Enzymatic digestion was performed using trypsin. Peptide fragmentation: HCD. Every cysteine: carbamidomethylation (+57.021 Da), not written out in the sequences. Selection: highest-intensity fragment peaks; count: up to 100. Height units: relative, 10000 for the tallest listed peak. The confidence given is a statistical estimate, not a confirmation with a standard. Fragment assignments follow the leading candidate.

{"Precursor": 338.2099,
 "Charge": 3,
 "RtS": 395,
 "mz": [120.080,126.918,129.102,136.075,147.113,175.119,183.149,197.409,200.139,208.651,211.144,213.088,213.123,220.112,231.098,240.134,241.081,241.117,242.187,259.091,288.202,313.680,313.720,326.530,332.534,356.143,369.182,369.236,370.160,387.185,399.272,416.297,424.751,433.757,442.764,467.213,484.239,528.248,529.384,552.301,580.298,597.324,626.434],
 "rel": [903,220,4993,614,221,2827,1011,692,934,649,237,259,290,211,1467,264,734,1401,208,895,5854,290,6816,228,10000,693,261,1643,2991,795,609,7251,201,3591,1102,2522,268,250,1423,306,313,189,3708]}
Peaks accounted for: 175.119: y1; 288.202: y2; 416.297: y3; 208.651: y3^2; 529.384: y4; 626.434: y5; 313.720: y5^2; 442.764: y7^2; 387.185: b3; 484.239: b4; 597.324: b5; 399.272: y3-NH3; 200.139: y3-NH3^2; 369.236: y6-H2O^2; 433.757: y7-H2O^2; 240.134: b2-H2O; 241.117: b2-NH3; 370.160: b3-NH3; 467.213: b4-NH3; 580.298: b5-NH3; 332.534: precursor-NH3^3; 183.149: int(PL-CO); 211.144: int(PL); 231.098: int(EE-CO); 241.081: int(EE-H2O); 242.187: int(LK); 259.091: int(EE); 356.143: int(EEP)
Call: KEEPLKLR (prob. 99%)
Mods: none | Calculated monoisotopic mass: 1011.6077 Da | Error: +0.2 ppm | Explained intensity: 86% | Bonds covered: 6 of 7 | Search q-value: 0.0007 | Protein's organism: Stylophora pistillata | Order not fixed by the main ion series: none